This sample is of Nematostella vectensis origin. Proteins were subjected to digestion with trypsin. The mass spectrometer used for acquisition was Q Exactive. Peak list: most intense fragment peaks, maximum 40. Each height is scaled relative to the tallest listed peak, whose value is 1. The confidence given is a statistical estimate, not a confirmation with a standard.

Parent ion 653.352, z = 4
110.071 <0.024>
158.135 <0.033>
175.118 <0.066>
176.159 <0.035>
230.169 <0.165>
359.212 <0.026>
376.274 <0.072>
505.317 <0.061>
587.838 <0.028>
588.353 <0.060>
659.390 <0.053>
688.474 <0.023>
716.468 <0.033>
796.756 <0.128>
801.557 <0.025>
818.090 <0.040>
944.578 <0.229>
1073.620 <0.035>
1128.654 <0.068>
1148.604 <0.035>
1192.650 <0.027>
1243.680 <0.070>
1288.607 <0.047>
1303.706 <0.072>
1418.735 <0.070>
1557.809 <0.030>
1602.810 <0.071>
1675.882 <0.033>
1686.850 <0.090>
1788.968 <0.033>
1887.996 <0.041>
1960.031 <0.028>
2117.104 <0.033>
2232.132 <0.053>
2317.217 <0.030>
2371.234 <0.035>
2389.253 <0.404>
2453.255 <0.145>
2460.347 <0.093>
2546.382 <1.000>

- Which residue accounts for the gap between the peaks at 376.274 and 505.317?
  The two peaks differ by 129.043; this matches glutamate (E), residue mass 129.043.

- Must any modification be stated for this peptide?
  Affirmative: a TMT 6/10/11-plex tag on the N-terminus, a TMT 6/10/11-plex tag on K2, oxidation on M14 and a TMT 6/10/11-plex tag on K16.

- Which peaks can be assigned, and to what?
  - tag ion, 230.169
- b1+, 359.212
- y1+, 376.274
- y2+, 505.317
- b6++, 587.838
- y3-CH4SO+, 588.353
- y4-CH4SO+, 659.390
- a2+, 688.474
- b2+, 716.468
- a3+, 801.557
- b4+, 944.578
- b5+, 1073.620
- y8-CH4SO+, 1128.654
- y8+, 1192.650
- y9-CH4SO+, 1243.680
- b7+, 1303.706
- b8+, 1418.735
- b9-NH3+, 1557.809
- y12-CH4SO+, 1602.810
- b10-NH3+, 1686.850
- b12+, 1887.996

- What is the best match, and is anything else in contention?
  (+229.16)-EK(+229.16)IDETEDRELAAM(+15.99)EK(+229.16) - very high

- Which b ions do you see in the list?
  b1, b2, b4, b5, b6, b7, b8 and b12.